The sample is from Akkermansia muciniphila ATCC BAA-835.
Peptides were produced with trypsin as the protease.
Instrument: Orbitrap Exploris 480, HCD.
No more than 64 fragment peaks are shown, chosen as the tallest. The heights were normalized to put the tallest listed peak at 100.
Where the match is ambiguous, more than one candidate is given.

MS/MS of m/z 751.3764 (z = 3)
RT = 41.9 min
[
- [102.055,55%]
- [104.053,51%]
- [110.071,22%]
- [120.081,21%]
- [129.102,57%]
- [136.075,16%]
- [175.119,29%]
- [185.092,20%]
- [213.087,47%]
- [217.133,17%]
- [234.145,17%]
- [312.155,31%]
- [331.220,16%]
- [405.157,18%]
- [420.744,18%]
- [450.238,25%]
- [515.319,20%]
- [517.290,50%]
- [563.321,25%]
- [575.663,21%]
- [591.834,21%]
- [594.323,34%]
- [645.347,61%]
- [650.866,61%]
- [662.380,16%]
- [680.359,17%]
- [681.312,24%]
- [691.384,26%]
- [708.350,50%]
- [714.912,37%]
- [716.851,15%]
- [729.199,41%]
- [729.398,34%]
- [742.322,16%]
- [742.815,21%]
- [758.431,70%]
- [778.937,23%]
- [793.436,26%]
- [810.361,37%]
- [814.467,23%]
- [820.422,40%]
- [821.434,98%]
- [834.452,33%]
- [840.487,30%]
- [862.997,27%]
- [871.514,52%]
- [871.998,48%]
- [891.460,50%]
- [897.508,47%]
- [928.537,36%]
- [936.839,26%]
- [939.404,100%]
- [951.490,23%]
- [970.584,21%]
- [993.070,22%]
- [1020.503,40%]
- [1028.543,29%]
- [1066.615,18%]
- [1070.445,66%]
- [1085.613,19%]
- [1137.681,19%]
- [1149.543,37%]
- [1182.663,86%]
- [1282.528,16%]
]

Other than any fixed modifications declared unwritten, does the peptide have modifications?
No modification to report.

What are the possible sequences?
HVLDSEEEMPDVLIQGWVR (prob. 0.99)

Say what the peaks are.
- 175.119: y1
- 517.290: y4
- 645.347: y5
- 758.431: y6
- 871.514: y7
- 970.584: y8
- 1085.613: y9
- 1182.663: y10
- 591.834: y10^2
- 810.361: b7
- 939.404: b8
- 1070.445: b9
- 1282.528: b11
- 312.155: PDV internal
- 102.055: E immonium
- 104.053: M immonium
- 110.071: H immonium
Another precursor seems to contribute: RIKQINEALAKYGIGSIEEAEQLCLSK [z=4] - y2 234.145, y4 450.238, y5 563.321, y6 691.384, y7 820.422, y8 891.460, y9 1020.503, b10 1137.681, y10 1149.543